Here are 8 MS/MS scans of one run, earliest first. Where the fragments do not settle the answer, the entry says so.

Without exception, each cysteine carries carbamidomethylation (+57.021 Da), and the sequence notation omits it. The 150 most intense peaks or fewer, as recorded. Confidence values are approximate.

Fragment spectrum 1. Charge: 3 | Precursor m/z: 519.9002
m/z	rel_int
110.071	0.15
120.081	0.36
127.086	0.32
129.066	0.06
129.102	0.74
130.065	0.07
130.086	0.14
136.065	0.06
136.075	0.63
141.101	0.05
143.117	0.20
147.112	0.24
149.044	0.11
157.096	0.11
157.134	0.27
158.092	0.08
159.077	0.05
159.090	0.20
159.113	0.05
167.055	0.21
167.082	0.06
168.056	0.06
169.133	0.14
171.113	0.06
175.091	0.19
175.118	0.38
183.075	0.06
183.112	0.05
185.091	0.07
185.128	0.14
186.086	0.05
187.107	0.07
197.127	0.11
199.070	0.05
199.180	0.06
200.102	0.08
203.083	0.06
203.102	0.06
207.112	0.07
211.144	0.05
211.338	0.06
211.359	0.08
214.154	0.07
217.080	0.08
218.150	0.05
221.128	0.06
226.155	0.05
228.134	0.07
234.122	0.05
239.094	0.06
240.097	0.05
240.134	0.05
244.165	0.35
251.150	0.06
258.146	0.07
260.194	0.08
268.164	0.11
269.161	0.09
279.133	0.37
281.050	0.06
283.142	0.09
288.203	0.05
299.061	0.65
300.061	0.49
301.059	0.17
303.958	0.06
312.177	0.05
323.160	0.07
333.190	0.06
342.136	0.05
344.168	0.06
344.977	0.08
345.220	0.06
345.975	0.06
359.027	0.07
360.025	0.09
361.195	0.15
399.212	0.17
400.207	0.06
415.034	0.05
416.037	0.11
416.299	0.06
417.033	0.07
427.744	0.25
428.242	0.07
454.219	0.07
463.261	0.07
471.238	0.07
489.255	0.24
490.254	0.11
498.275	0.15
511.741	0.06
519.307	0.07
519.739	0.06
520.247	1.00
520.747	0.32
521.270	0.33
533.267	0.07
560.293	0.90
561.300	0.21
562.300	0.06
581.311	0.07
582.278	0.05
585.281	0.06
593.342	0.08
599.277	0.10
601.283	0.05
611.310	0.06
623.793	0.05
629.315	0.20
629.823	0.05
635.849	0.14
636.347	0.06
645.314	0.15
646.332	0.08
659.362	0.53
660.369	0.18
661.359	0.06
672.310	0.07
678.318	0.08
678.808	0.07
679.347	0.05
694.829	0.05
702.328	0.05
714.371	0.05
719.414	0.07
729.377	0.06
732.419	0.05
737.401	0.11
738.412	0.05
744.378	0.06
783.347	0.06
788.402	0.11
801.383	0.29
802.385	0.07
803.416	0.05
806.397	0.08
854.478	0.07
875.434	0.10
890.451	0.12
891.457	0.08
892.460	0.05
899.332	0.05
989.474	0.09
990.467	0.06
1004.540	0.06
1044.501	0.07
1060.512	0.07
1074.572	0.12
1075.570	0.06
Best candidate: AMS(ph)KANSEVAQWR
P(correct): 0.98
Precursor mass error: -1.2 ppm | Measured neutral mass: 1556.679 Da | Stretches of unproven order: A1-M2, S3-K4
Matched peaks: y1-NH3+ = 158.09, W immonium = 159.09, a2+ = 175.09, y1+ = 175.12, b2+ = 203.08, b6++ = 342.14, y2-NH3+ = 344.17, y2+ = 361.20, b5-H3PO4+ = 471.24, y3+ = 489.26, y4+ = 560.29, y4+ isotope = 561.30, y4+ 2nd isotope = 562.30, b6-H3PO4+ = 585.28, y11-H3PO4++ = 629.32, y5+ = 659.36, y5+ isotope = 660.37, b7-H3PO4+ = 672.31, y12-H3PO4++ = 694.83, y6+ = 788.40, y7+ = 875.43, b8+ = 899.33, y8+ = 989.47, y9+ = 1060.51

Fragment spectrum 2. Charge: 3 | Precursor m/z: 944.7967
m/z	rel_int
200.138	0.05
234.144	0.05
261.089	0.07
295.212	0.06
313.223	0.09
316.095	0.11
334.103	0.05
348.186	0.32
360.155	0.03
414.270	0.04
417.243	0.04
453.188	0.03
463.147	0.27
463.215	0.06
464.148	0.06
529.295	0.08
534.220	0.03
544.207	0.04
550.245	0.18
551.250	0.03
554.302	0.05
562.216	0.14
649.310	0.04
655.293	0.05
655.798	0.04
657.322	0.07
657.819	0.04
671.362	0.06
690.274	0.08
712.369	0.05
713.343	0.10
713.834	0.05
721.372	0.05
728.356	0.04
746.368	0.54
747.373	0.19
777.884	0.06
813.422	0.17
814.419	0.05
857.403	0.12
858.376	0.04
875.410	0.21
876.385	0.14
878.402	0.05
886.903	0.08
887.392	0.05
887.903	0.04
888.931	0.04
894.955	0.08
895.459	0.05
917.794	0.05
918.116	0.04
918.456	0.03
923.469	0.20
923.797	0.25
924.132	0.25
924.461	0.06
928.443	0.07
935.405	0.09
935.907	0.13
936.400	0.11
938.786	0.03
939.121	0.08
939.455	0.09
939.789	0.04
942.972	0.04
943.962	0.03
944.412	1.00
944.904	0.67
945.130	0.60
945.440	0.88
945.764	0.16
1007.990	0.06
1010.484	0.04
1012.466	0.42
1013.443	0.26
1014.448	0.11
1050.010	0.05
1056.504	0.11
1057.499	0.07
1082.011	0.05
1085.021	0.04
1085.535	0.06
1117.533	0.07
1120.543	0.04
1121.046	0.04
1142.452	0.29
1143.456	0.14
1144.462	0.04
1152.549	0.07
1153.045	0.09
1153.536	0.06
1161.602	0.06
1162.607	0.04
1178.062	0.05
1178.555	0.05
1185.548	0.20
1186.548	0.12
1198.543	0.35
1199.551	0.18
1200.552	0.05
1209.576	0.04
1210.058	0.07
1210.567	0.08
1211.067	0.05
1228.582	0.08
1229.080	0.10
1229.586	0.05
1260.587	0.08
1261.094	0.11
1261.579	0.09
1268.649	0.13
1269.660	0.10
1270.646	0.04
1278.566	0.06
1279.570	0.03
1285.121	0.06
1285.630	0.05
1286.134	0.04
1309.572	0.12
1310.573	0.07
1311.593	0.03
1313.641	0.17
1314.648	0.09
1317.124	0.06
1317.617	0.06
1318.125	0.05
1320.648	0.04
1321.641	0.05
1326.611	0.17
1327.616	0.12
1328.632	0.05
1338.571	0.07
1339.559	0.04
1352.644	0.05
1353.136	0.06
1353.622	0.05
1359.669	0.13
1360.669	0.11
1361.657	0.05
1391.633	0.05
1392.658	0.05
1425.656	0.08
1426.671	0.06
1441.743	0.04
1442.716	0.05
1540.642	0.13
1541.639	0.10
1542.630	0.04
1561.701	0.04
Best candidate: TPFVTLASKDSMEVQWHEPVSDGGSK
P(correct): 0.90
Precursor mass error: +8.7 ppm | Protein: Titin (Ttn, A2ASS6) | Measured neutral mass: 2831.368 Da | Stretches of unproven order: T1-D10, S11-E13, S25-K26
Matched peaks: y2+ = 234.14, internal DSM-H2O = 316.10, internal DSM = 334.10, y4+ = 348.19, internal MEV = 360.16, internal WHE = 453.19, internal DSME = 463.15, y5+ = 463.22, internal DSME isotope = 464.15, y6+ = 550.25, y6+ isotope = 551.25, y7+ = 649.31, y12-NH3++ = 655.29, y12-NH3++ isotope = 655.80, y13++ = 713.34, y8-H2O+ = 728.36, y8+ = 746.37, y8+ isotope = 747.37, y9-H2O+ = 857.40, y9-NH3+ = 858.38, y9+ = 875.41, y16++ = 886.90, y17-H2O++ = 935.41, y17-NH3++ = 935.91, prec-H2O+++ = 938.79, prec-NH3+++ = 939.12, prec-NH3+++ isotope = 939.46, prec-NH3+++ 2nd isotope = 939.79, y10+ = 1012.47, y22-H2O++ = 1185.55, y11+ = 1198.54, y11+ isotope = 1199.55, y11+ 2nd isotope = 1200.55, y12-NH3+ = 1309.57, y12-NH3+ isotope = 1310.57, y12+ = 1326.61, y12+ isotope = 1327.62, y13+ = 1425.66, y13+ isotope = 1426.67

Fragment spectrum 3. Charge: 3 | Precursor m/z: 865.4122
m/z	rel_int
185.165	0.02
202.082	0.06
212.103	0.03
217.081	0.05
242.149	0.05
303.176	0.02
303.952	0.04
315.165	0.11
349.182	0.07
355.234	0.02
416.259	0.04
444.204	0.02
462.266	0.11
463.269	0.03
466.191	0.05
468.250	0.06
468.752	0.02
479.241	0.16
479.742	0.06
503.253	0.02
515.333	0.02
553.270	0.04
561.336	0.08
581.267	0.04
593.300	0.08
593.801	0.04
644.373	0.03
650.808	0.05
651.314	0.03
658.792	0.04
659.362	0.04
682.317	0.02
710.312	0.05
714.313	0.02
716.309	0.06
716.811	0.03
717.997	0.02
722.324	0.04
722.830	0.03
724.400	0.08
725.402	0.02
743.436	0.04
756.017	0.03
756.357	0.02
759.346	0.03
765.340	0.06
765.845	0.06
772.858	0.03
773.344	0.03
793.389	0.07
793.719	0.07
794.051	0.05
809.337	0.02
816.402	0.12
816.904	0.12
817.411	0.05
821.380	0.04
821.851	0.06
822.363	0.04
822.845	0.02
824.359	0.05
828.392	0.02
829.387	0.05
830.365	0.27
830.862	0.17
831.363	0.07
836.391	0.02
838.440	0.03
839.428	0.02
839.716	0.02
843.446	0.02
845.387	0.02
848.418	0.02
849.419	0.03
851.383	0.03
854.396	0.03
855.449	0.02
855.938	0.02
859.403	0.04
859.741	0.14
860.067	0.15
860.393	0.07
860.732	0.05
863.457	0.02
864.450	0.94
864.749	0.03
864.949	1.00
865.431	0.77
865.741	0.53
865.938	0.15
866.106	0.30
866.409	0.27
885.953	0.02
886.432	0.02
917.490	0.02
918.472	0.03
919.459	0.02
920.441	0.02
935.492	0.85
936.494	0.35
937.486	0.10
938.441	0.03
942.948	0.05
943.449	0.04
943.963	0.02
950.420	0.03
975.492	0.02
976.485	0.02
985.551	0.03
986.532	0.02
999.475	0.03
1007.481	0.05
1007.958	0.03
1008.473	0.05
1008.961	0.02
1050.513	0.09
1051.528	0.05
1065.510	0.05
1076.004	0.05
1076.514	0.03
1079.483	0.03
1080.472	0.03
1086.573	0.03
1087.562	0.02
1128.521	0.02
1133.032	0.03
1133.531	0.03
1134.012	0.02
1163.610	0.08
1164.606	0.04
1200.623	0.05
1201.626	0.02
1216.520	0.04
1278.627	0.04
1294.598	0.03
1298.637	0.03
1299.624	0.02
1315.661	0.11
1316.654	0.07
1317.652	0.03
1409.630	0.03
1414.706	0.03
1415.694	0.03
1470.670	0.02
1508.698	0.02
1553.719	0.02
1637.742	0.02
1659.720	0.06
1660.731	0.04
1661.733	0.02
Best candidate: TDLNHENLKGGDDLDPNYVLSSR plus a sodium ion in place of a proton (+21.982 Da), site not determined
P(correct): 0.90
Protein: Creatine kinase M-type (Ckm, P07310) | Measured neutral mass: 2593.215 Da
Matched peaks: internal PN = 212.10, b2+ = 217.08, y3+ = 349.18, b4+ = 444.20, y4+ = 462.27, y4+ isotope = 463.27, y8++ = 468.25, y8++ isotope = 468.75, b10-NH3++ = 553.27, y5+ = 561.34, b5+ = 581.27, b12++ = 658.79, a6+ = 682.32, b6+ = 710.31, b13++ = 716.31, b13++ isotope = 716.81, y6+ = 724.40, y6+ isotope = 725.40, y14++ = 765.34, y14++ isotope = 765.85, b14++ = 772.86, b15-NH3++ = 821.85, b7+ = 824.36, y15++ = 829.39, b15++ = 830.37, b15++ isotope = 830.86, b15++ 2nd isotope = 831.36, y7+ = 838.44, prec-H2O+++ = 859.40, prec-NH3+++ = 859.74, y8-H2O+ = 917.49, y8-NH3+ = 918.47, y8+ = 935.49, y8+ isotope = 936.49, y17++ = 942.95, y17++ isotope = 943.45, y18++ = 1007.48, y9+ = 1050.51, y19++ = 1076.00, y19++ isotope = 1076.51, y20++ = 1133.03, y20++ isotope = 1133.53, y10+ = 1163.61, y10+ isotope = 1164.61, y11+ = 1278.63, b15+ = 1659.72, b15+ isotope = 1660.73, b15+ 2nd isotope = 1661.73

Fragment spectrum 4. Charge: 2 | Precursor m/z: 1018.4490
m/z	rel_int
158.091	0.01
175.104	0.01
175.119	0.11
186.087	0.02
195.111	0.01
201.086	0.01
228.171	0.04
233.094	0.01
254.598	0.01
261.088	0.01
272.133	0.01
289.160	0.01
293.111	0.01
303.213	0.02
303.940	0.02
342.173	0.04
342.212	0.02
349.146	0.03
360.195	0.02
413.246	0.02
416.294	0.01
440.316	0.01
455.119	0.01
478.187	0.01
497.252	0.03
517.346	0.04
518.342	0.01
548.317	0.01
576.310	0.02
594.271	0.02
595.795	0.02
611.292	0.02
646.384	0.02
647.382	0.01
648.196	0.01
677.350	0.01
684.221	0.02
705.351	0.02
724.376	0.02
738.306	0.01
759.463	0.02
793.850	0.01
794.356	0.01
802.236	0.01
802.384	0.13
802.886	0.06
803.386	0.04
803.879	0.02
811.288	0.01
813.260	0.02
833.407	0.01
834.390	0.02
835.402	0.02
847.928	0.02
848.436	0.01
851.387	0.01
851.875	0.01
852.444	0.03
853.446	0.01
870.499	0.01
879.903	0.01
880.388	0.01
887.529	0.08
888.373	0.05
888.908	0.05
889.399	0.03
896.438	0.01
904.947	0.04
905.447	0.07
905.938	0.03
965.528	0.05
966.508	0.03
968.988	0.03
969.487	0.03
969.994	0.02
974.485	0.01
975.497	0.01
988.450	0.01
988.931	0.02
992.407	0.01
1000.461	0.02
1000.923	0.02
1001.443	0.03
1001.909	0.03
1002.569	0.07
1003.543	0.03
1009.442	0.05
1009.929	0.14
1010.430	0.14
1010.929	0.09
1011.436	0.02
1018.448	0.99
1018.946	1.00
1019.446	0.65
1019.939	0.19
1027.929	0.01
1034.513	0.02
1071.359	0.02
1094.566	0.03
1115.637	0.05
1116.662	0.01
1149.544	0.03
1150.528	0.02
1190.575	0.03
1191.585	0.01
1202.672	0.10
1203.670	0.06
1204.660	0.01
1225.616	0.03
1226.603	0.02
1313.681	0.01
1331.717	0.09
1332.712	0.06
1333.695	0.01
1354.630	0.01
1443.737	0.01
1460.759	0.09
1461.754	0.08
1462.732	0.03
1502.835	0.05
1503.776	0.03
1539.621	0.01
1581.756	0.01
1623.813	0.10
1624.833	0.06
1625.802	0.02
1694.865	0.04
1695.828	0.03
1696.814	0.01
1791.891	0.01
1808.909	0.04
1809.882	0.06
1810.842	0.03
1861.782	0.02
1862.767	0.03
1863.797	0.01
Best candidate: MEGDLNEMEIQLNHANR and a sodium ion in place of a proton (+21.982 Da), position not fixed by the fragments
P(correct): 0.90
Measured neutral mass: 2034.883 Da
Matched peaks: y1-NH3+ = 158.09, y1+ = 175.12, a2+ = 233.09, b2+ = 261.09, y2-NH3+ = 272.13, y2+ = 289.16, y3+ = 360.20, b4+ = 455.12, y4+ = 497.25, y5-NH3+ = 594.27, y5+ = 611.29, y6+ = 724.38, b7+ = 811.29, y7-NH3+ = 835.40, y14-NH3++ = 851.39, y7+ = 852.44, y7+ isotope = 853.45, y15-NH3++ = 879.90, y8+ = 965.53, prec-H2O++ = 1009.44, prec-NH3++ = 1009.93, prec-NH3++ isotope = 1010.43, prec-NH3++ 2nd isotope = 1010.93, prec-NH3++ 3rd isotope = 1011.44, prec++ = 1018.45, prec++ isotope = 1018.95, prec++ 2nd isotope = 1019.45, prec++ 3rd isotope = 1019.94, b9+ = 1071.36, y9+ = 1094.57, y10+ = 1225.62, y11+ = 1354.63, b13+ = 1539.62, y13+ = 1581.76, b16+ = 1861.78

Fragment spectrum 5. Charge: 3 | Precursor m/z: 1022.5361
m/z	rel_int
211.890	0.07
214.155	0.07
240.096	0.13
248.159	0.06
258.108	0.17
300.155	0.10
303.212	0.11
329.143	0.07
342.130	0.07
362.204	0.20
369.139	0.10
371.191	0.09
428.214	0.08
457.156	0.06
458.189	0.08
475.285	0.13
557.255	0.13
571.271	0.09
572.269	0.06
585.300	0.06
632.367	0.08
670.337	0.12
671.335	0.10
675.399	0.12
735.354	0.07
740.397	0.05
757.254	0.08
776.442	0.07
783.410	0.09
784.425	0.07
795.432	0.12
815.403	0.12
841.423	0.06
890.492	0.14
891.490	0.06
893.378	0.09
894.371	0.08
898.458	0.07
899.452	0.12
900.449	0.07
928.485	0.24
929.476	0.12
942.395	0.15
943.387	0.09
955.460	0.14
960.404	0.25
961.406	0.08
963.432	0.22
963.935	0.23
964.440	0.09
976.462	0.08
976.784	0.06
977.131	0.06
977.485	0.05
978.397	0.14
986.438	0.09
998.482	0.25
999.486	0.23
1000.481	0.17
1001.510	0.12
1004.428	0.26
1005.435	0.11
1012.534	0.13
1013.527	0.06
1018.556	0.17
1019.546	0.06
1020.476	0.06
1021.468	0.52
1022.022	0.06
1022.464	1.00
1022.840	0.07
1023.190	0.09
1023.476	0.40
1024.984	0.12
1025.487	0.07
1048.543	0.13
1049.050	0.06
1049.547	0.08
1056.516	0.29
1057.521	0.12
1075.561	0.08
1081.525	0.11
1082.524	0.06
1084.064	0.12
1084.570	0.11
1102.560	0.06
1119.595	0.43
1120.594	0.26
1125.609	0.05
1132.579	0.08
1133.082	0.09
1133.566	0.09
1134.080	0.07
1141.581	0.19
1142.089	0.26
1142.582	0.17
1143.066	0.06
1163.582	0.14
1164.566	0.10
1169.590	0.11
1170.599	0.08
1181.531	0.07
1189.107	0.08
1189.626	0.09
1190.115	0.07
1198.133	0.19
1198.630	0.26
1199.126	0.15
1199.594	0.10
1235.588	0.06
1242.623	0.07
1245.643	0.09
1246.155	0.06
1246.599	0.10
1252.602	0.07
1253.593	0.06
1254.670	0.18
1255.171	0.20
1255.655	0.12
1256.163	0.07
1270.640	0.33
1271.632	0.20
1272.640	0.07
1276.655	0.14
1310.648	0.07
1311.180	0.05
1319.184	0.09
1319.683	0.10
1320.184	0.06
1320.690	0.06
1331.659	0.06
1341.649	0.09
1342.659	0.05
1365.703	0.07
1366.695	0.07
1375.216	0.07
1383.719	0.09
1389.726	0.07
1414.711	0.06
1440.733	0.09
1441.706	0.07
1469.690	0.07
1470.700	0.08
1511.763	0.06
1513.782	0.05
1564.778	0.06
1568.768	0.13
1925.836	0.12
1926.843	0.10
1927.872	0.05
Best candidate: LEATLQEEAAIQQEHLEELKRASEAVK with an M+2 precursor
P(correct): 0.25
Other possibilities: SDTPIREQHVLEELERQAVLVYTPSR [0.25]
Measured neutral mass: 3064.586 Da (M+2 peak)
Matched peaks, taking the likeliest candidate: b10+ = 1056.52, b10+ isotope = 1057.52, y19++ = 1075.56, b11+ = 1169.59, b11+ isotope = 1170.60, b24-NH3++ = 1365.70, y24-H2O++ = 1366.70

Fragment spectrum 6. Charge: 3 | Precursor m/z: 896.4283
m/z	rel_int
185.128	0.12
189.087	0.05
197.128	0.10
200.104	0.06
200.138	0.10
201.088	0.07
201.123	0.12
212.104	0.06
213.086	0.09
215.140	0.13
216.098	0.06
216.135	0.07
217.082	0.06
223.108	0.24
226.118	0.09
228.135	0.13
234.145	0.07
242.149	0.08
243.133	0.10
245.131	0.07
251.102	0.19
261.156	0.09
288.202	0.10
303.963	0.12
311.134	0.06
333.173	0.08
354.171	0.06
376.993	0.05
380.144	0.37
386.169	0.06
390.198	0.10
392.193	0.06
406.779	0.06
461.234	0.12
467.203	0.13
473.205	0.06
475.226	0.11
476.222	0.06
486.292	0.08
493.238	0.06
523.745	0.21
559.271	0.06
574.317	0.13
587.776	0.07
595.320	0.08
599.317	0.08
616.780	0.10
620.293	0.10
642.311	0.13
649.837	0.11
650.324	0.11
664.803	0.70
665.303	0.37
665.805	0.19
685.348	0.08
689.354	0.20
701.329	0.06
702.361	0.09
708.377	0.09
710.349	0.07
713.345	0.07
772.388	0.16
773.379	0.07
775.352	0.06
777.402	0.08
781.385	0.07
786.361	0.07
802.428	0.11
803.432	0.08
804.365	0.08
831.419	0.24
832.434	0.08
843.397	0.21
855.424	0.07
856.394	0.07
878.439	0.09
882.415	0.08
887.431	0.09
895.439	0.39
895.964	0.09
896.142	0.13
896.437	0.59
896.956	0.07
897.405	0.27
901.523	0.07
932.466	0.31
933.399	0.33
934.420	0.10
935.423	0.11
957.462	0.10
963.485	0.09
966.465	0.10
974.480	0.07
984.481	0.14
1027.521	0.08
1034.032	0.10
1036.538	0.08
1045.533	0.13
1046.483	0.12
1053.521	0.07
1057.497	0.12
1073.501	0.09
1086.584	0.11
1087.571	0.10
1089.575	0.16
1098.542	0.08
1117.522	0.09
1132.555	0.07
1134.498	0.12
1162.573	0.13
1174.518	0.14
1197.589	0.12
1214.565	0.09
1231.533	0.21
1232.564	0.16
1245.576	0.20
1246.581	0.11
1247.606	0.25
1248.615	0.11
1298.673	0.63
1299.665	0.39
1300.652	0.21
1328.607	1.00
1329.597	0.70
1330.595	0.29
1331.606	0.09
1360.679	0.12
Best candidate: IAM(ox)PCLCAIAGALPPDYVDASYSSK with an M+1 precursor
P(correct): 0.85
Protein: Ryanodine receptor 1 (Ryr1, E9PZQ0) | Measured neutral mass: 2686.263 Da (M+1 peak) | Stretches of unproven order: I1-A2, M3-A8, G11-A12, D16-Y17, V18-D19, A20-S23, S24-K25
Matched peaks: b2+ = 185.13, internal AGA = 200.10, y2-H2O+ = 216.14, y2+ = 234.15, internal IAG = 242.15, internal PPDY = 473.21, y6+ = 642.31, y12++ = 664.80, y12++ isotope = 665.30, y12++ 2nd isotope = 665.81, y8+ = 856.39, b8+ = 933.40, b9+ = 1046.48, b10-CH4SO+ = 1053.52, b10+ = 1117.52, y10+ = 1134.50, y11+ = 1231.53, b12+ = 1245.58, b12+ isotope = 1246.58, y12+ = 1328.61

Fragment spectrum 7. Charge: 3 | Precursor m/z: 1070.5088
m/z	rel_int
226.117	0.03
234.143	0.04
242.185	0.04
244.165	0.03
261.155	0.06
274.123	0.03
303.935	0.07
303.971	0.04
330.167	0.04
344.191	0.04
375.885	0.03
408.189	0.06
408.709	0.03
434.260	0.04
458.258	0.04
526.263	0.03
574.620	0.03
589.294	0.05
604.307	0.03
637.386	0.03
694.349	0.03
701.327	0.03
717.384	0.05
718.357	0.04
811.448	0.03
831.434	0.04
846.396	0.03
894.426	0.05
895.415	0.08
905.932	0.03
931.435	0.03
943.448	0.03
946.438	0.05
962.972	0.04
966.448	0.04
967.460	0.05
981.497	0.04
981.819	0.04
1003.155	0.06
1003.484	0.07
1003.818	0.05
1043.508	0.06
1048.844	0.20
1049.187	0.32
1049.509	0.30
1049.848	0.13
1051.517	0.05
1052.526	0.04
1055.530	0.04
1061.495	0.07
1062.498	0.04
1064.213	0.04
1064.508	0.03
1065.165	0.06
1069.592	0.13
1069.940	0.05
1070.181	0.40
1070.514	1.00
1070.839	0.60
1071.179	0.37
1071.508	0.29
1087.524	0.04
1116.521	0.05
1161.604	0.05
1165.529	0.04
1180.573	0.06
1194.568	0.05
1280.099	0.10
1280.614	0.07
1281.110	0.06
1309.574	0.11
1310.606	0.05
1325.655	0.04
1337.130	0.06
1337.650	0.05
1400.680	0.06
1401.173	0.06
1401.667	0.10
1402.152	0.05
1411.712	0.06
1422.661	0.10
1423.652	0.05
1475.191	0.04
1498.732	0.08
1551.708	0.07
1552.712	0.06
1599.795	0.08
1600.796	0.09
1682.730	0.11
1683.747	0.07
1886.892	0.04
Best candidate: no peptide assigned
Measured neutral mass: 3208.505 Da

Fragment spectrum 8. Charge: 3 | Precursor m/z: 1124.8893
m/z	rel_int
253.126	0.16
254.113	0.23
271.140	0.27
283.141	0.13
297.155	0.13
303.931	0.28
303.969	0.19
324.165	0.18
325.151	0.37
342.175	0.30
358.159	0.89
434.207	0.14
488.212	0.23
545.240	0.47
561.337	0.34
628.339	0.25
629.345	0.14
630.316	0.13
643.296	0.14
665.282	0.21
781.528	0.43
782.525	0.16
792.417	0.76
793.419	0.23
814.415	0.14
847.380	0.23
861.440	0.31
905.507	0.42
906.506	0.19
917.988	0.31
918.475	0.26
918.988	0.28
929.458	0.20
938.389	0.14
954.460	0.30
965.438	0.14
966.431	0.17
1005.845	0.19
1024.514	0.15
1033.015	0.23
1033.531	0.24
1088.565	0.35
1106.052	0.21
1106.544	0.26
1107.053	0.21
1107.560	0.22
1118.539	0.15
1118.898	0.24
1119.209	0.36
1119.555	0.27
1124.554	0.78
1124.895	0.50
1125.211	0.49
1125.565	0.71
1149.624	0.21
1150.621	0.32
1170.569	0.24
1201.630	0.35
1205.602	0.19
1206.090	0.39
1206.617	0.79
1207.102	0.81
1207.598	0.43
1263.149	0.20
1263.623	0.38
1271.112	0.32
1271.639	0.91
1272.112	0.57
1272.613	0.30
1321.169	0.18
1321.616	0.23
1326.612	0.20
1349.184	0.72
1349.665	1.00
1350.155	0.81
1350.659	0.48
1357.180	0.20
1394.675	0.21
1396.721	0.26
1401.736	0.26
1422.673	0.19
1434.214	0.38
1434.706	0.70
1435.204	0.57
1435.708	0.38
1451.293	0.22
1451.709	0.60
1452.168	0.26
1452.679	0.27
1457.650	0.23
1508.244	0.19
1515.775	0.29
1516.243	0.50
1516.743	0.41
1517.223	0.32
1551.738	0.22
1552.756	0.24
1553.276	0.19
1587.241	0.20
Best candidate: QAAAYGLGVMAQFGGDN(deam)YRPFCTDALPLLVR
P(correct): 0.20
Other possibilities: QAAAYGLGVMAQ(deam)FGGDNYRPFCTDALPLLVR [0.15]
Measured neutral mass: 3371.646 Da
Matched peaks, taking the likeliest candidate: b3-H2O+ = 253.13, b3-NH3+ = 254.11, b3+ = 271.14, b4-H2O+ = 324.17, b4-NH3+ = 325.15, b4+ = 342.18, b5-NH3+ = 488.21, b6-NH3+ = 545.24, y7+ = 781.53, y7+ isotope = 782.53, b9-NH3+ = 814.42, y15++ = 918.48, y18-NH3++ = 1024.51, y18++ = 1033.02, b11+ = 1033.53, prec-H2O+++ = 1118.90, prec-NH3+++ = 1119.21, y20++ = 1170.57, y21++ = 1206.09, y22++ = 1271.64, y23++ = 1321.17, y24++ = 1349.67, y12+ = 1401.74, b15+ = 1422.67, y27++ = 1516.24, y27++ isotope = 1516.74, y28++ = 1551.74

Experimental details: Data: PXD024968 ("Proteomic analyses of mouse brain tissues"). Sample: Mus musculus. Cleaved with trypsin. The peptide ions were fragmented by HCD; the mass spectrometer was Q Exactive HF.